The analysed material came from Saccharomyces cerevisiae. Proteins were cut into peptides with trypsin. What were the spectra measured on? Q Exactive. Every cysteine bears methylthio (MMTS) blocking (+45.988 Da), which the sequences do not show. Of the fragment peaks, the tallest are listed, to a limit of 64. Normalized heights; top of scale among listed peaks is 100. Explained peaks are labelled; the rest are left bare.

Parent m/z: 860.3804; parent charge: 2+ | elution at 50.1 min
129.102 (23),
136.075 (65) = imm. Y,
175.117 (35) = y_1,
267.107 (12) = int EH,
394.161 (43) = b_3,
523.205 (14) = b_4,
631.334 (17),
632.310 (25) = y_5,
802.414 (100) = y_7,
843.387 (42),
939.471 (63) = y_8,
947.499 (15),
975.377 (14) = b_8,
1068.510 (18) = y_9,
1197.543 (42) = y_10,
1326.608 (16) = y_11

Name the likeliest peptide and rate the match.
[+42.0106]-STYEEEHGIQQNSR
ID confidence: near certain, 99%

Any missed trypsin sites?
No.

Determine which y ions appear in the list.
y1, y5, y7, y8, y9, y10 and y11.

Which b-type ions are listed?
b3, b4 and b8.

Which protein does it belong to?
Uncharacterized RING finger protein YBR062C (YBR062C, P38239), residues 2 to 15.